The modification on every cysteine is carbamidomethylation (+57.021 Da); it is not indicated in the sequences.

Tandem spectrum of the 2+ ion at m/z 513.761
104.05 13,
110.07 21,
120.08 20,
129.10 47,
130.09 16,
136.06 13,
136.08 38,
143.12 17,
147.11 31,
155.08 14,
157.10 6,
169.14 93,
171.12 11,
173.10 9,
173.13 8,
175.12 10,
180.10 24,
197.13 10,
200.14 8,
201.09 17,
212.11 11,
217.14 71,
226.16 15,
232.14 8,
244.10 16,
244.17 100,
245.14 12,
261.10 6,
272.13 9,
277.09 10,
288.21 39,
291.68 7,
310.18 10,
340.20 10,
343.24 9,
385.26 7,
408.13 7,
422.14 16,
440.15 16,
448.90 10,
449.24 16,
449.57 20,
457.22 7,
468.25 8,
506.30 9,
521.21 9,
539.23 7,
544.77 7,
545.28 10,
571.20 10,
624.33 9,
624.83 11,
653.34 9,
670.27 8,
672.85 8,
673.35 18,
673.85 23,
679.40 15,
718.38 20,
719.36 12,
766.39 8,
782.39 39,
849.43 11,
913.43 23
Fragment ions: imm(M) (104.05); y1-H2O (129.10); y1-NH3 (130.09); imm(Y) (136.08); y1 (147.11); a2 (217.14); y2-H2O (226.16); y2 (244.17); b2 (245.14); y3 (343.24); int. MEM[Oxidation] (408.13); int. EM[Oxidation]Y-H2O (422.14); int. EM[Oxidation]Y (440.15); y7 2+ (457.22); y4 (506.30); b4 (521.21); int. EM[Oxidation]YV (539.23); int. MEM[Oxidation]Y (571.20); y5 (653.34); y6-CH4SO (718.38); b6-CH4SO (719.36); y6 (782.39); y7-CH4SO (849.43); y7 (913.43)
Candidates, best first: {"LMEM[Oxidation]YVPK": "99%"}
Modified residues: oxidation on M4 | Molecular formula: C46H75N9O13S2 | Calculated monoisotopic mass: 1025.4926 Da | Source protein: Ribosome-binding ATPase YchF (engD, A0A1D2KFK5) | Location: 54-61 | Precursor neutral mass: 1025.507 Da

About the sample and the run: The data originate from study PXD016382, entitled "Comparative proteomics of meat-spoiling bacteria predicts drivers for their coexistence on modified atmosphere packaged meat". Recorded for this sample: material: bacterial cells; medium: meat simulation medium; time: exponential growth phase. Proteins were digested with trypsin. Instrument = Q Exactive HF-X; fragmentation = HCD.